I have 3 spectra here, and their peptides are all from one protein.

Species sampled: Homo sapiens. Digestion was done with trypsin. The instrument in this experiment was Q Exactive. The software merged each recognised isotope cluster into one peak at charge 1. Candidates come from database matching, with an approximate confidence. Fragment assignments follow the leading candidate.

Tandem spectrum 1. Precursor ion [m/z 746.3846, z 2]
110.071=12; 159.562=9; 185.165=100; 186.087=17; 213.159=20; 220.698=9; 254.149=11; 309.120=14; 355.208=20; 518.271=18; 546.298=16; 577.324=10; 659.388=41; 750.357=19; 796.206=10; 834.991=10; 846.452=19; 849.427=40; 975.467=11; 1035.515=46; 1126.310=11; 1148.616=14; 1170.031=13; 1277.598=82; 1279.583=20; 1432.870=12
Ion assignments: 355.208: y3 +HAK | 518.271: y4 +Y | 750.357: y6 +TM | 849.427: y7 +V | 1148.616: y10 +LSV | 186.087: b2 +GQ | 110.071: imm H
Peptide matches:
1. GQGTLSVVTMYHAK	99%

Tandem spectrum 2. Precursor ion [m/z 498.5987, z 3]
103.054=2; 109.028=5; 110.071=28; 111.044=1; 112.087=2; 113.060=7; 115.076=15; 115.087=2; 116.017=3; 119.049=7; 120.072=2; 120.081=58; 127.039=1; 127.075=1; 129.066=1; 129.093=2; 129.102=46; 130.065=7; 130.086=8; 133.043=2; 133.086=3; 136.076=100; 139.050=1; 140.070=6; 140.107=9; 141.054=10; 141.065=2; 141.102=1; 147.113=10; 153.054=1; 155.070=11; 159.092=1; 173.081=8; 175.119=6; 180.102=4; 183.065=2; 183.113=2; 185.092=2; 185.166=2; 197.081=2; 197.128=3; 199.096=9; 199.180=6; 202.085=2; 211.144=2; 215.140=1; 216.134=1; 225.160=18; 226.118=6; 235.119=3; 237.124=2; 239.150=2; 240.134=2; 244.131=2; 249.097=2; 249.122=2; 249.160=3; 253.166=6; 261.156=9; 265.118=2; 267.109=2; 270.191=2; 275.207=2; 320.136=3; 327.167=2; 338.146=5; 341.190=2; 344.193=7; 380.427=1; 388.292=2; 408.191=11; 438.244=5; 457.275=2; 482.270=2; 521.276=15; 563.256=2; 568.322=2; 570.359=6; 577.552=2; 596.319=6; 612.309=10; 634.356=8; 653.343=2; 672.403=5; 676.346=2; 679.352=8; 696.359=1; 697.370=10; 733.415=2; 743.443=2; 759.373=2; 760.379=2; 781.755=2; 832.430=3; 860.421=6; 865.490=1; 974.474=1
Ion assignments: 147.113: y1 +K | 261.156: y2 +N | 408.191: y3 +M(+15.99) | 521.276: y4 +I | 634.356: y5 +L | 270.191: b2 +IR | 596.319: b4 +YY | 697.370: b5 +T | 129.102: y1-H2O | 130.086: y1-NH3 | 244.131: y2-NH3 | 344.193: y3-CH4SO | 457.275: y4-CH4SO | 570.359: y5-CH4SO | 253.166: b2-NH3 | 679.352: b5-H2O | 568.322: a4 | 112.087: imm R-NH3 | 136.076: imm Y
Peptide matches:
1. IRYYTYLIM(+15.99)NK	99%

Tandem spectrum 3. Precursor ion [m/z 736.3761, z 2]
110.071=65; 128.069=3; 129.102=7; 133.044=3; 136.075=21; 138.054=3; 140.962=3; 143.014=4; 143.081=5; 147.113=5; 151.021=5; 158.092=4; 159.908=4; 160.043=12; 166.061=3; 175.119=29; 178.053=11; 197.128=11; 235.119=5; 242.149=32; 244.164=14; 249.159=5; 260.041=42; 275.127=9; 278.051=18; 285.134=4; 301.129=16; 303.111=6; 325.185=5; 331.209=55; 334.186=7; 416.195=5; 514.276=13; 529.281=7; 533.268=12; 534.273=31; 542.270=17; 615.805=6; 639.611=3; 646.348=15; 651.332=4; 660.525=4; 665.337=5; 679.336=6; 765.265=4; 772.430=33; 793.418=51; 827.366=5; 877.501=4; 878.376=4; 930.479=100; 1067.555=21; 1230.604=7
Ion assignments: 175.119: y1 +R | 331.209: y3 +GV | 533.268: y5 +SD | 646.348: y6 +I | 793.418: y7 +F | 930.479: y8 +H | 1067.555: y9 +H | 534.273: y9++ | 1230.604: y10 +Y | 615.805: y10++ | 665.337: y11++ +V | 143.081: b2 +AA | 242.149: b3 +V | 542.270: b5 +YH | 679.336: b6 +H | 158.092: y1-NH3 | 514.276: a5 | 651.332: a6 | 275.127: HH internal | 285.134: HF internal | 301.129: YH internal | 110.071: imm H | 136.075: imm Y
Peptide matches:
1. AAVYHHFISDGVR	99%

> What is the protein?
Complement C3 (C3, P01024).